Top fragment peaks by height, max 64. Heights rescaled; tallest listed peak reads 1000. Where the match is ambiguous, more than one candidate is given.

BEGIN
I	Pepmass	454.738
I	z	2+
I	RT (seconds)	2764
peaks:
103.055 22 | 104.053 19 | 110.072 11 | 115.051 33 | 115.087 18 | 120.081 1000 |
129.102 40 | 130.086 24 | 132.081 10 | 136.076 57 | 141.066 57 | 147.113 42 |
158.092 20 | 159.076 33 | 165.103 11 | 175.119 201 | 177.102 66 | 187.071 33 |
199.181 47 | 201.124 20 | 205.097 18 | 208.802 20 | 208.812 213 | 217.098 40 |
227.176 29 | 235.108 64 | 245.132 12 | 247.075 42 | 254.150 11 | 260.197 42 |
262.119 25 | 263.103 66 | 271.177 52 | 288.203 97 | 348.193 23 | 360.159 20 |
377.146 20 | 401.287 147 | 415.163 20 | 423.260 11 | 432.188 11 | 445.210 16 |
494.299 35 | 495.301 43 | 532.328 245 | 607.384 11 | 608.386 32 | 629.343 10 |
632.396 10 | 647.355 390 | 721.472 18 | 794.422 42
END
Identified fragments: 104.053: immonium M | 115.051: b(2) | 120.081: immonium F | 158.092: y(1)-NH3 | 175.119: y(1) | 177.102: internal GF-CO | 199.181: internal LI-CO | 205.097: internal GF | 227.176: internal LI | 235.108: internal FD-CO | 245.132: internal ML | 247.075: internal DM | 262.119: b(3) | 263.103: internal FD | 271.177: y(2)-NH3 | 288.203: y(2) | 360.159: internal DML | 377.146: b(4) | 401.287: y(3) | 532.328: y(4) | 629.343: y(5)-H2O | 647.355: y(5) | 794.422: y(6)
Putative peptide: GGFDMLIR - 99%
Formula: C40H65N11O11S; Monoisotopic mass: 907.4586 Da; Intensity explained: 74%; Backbone bonds with an ion: 6 of 7; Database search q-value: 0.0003; Residues the ladder does not order: none

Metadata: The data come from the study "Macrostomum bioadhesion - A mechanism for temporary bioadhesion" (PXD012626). Source species: Macrostomum lignano. The sample: strain: DV1; material: tail tissue; extract: deglycosylated. Digestion enzyme: trypsin. Fragmentation: HCD; instrument: Q Exactive.